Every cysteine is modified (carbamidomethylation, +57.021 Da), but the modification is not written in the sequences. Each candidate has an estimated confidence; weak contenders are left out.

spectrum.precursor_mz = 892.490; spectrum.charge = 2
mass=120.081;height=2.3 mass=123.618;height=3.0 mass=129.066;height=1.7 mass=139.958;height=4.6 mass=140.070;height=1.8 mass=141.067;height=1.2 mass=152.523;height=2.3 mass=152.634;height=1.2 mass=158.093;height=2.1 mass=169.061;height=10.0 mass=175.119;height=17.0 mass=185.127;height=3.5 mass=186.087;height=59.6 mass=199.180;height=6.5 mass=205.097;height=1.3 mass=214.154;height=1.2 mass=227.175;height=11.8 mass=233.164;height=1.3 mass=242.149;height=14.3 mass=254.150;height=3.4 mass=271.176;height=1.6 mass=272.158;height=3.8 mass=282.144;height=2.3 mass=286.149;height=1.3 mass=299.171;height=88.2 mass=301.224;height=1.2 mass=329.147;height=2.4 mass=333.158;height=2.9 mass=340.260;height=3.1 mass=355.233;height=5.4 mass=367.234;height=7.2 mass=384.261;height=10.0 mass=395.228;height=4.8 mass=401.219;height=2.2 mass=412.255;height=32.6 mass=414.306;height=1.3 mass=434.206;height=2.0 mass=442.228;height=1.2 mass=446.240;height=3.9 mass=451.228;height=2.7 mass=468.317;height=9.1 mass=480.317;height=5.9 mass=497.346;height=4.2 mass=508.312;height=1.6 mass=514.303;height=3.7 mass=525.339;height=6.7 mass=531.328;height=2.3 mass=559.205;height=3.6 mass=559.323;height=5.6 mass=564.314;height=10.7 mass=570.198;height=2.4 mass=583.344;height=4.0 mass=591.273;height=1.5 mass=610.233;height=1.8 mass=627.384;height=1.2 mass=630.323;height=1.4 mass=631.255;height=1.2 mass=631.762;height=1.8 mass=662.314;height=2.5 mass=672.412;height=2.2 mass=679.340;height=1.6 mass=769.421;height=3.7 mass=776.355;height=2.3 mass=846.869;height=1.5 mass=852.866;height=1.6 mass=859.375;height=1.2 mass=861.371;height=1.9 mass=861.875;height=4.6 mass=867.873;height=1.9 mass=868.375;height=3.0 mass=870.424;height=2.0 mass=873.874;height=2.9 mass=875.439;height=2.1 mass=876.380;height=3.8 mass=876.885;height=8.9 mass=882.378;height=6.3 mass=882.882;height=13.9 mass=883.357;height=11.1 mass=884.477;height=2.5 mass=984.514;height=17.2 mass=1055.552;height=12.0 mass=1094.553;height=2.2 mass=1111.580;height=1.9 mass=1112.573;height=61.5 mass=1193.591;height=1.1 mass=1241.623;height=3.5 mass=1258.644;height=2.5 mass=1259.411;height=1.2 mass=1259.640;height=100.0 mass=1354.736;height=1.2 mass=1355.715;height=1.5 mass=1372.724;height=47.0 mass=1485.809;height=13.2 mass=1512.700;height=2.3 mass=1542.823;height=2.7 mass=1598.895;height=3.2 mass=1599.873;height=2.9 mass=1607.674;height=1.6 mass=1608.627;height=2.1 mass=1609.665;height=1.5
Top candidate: GQLLIFGATNWDLIGR[Label:13C(6)15N(4)], 99%
PTMs: a heavy SILAC label on R16
Taxon: Homo sapiens
Precursor neutral mass: 1782.965 Da
Stretches of unproven order: G1-Q2, T9-N10
Peak identities: 120.081 immonium F, 129.066 internal GA, 158.093 a2, 169.061 b2-NH3, 185.127 y1, 186.087 b2, 199.180 internal LL-CO, 205.097 internal FG, 227.175 internal LL, 242.149 y2, 271.176 a3, 282.144 b3-NH3, 299.171 b3, 340.260 internal LLI, 355.233 y3, 384.261 a4, 395.228 b4-NH3, 412.255 b4, 468.317 y4, 497.346 a5, 508.312 b5-NH3, 525.339 b5, 583.344 y5, 630.323 y11^2+, 672.412 b6, 769.421 y6, 984.514 y8, 1055.552 y9, 1094.553 y10-H2O, 1112.573 y10, 1241.623 y11-H2O, 1259.640 y11, 1372.724 y12, 1485.809 y13, 1542.823 b14, 1598.895 y14, 1599.873 y14 M+1

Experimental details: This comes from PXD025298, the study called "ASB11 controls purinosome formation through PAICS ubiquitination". The sample analysed here came from Homo sapiens. Sample conditions: material: kidney cells; treatment: proteasome inhibitor MG132; dose: 1 mM; time: 16 hours; medium: SILAC DMEM with 10% dialyzed fetal bovine serum; extract: K-ε-GG ubiquitin remnant peptide enrichment; method: SILAC (heavy Arg10/Lys6 vs light), Orbitrap Elite; silac mix: ASB11 overexpression (heavy) vs empty vector (light). Proteolysis: trypsin. The fragments were produced by HCD.